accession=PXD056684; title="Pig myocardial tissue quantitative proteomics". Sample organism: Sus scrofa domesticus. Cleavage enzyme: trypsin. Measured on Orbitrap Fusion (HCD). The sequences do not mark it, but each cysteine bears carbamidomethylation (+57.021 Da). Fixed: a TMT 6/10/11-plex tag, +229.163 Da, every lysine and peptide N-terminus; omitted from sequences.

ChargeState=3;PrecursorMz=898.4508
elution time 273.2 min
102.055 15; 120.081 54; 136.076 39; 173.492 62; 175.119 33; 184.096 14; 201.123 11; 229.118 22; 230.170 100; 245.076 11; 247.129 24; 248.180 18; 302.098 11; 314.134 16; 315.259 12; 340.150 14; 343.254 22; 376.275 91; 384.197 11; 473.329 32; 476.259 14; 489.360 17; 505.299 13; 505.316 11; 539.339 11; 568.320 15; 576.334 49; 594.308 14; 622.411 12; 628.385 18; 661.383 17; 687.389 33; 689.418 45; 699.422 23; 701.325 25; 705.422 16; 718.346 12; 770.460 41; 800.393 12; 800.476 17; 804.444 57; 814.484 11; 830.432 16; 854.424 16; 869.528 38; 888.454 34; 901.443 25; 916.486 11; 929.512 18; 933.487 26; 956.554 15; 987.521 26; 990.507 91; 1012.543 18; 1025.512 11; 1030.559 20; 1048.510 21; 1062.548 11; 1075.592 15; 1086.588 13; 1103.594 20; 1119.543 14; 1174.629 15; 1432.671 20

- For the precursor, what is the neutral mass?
  Evaluating 3 × (m/z − 1.00728) gives 2692.331 Da.

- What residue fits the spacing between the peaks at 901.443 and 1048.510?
  That is a gap of 147.067, so it matches phenylalanine (F) (residue mass 147.068).

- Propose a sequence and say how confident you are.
  1. AGFALDEGLASPTDAFTVFYSER: firm

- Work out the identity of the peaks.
  y1 (175.12), y5 (701.33), y6 (800.39), y7 (901.44), y8 (1048.51), y9 (1119.54), y12 (1432.67), b3 (505.30), b4 (576.33), b5 (689.42), b6 (804.44), b7 (933.49), b8 (990.51), b9 (1103.59), b10 (1174.63), a9 (1075.59), internal DEG (302.10), internal PTD (314.13), immonium E (102.06), immonium F (120.08), immonium Y (136.08), cleaved tag (230.17)

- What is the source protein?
  Aminoacylase-1 (ACY1, P37111), residues 169 to 191; it is shared, with other genes numbering 8.

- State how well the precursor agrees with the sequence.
  Calculated m/z: 898.4481; error: +3.0 ppm.

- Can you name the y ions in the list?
  y1, y5, y6, y7, y8, y9 and y12.

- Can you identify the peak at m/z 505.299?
  Ion b3 is the peak at m/z 505.299: the first 3 residues (AGF), charge 1+.